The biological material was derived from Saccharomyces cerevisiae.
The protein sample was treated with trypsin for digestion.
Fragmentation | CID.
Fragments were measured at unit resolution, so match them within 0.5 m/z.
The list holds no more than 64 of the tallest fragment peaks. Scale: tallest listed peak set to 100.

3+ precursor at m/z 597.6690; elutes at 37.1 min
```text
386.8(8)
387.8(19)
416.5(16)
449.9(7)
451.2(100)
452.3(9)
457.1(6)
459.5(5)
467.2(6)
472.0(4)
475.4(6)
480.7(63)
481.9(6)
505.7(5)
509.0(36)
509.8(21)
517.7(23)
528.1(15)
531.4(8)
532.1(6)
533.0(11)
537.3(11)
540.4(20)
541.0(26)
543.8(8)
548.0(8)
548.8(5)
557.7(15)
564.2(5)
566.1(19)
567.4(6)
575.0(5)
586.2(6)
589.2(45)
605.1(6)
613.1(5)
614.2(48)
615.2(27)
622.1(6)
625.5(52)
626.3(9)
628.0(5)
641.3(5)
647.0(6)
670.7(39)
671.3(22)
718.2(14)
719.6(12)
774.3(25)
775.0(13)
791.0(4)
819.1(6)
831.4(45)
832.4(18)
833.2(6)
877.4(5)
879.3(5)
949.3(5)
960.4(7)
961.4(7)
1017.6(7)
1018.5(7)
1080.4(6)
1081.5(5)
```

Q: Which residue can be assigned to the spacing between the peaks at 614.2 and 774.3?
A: The match is cysteine (C) with carbamidomethylation: gap 160.1, residue mass 160.0.

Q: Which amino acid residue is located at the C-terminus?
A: The residue is lysine (K).

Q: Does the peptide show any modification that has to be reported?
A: Yes, it is modified: an iTRAQ 8-plex tag on the N-terminus, carbamidomethylation on C7 and an iTRAQ 8-plex tag on K9.

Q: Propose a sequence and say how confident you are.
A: [iTRAQ8plex]-GGWIIWC[Carbamidomethyl]YK[iTRAQ8plex], 0.99

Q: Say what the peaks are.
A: 451.2 y(1)+ | 480.7 y(4)++ | 614.2 y(2)+ | 831.4 b(5)+ | 589.2 b(7)++ | 670.7 b(8)++ | 509.0 b(6)++ | 774.3 y(3)+ | 387.8 y(3)++ | 832.4 b(5)+ isotope | 416.5 b(5)++ | 718.2 b(4)+ | 537.3 y(5)++ | 452.3 y(1)+ isotope | 960.4 y(4)+ | 1017.6 b(6)+

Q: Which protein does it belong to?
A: Glucan 1,3-beta-glucosidase I/II (EXG1, P23776), residues 404 to 412.

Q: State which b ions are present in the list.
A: b4, b5, b6, b7 and b8.

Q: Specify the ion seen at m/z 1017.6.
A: The peak at m/z 1017.6 is b(6)+: the first 6 residues (GGWIIW), charge 1+.

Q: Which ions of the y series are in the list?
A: y1, y2, y3, y4 and y5.